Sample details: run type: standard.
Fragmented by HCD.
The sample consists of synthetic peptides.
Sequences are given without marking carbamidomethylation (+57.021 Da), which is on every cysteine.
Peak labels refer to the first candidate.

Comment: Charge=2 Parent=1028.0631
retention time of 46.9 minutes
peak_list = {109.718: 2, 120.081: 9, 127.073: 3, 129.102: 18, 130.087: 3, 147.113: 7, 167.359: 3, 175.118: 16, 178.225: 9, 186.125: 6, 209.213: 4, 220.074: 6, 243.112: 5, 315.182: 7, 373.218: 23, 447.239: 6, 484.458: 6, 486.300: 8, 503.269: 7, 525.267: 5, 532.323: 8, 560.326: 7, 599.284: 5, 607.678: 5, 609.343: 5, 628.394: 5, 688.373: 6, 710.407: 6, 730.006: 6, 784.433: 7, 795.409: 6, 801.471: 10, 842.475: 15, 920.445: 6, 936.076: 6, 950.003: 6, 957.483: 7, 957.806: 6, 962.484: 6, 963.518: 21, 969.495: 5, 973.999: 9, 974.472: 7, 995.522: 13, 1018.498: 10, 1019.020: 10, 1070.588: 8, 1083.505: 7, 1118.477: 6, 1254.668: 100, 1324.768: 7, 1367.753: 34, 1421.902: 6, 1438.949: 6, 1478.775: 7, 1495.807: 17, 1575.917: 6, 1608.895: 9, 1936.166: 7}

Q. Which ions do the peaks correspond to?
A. 175.12 y1 +R, 373.22 y3 +PT, 486.30 y4 +I, 842.48 y7 +EQV, 957.48 y8 +D, 1070.59 y9 +L, 1254.67 y11 +PS, 1367.75 y12 +L, 1495.81 y13 +Q, 1608.90 y14 +L, 186.13 b2 +GK, 447.24 b4 +FN, 560.33 b5 +L, 688.37 b6 +Q, 801.47 b7 +L, 1478.78 y13-17, 315.18 b3-18, 784.43 b7-17, 532.32 a5, 120.08 F immonium

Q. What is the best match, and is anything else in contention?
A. GKFNLQLPSLDEQVIPTR - 0.99

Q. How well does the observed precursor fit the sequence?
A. The deviation from the calculated m/z of 1028.0653 is -2.1 ppm.

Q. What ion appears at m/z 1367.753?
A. mz=1367.753; ion=y12; description=the last 12 residues (LPSLDEQVIPTR), charge 1+

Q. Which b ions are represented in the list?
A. b2, b4, b5, b6 and b7.

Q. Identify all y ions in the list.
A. y1, y3, y4, y7, y8, y9, y11, y12, y13 and y14.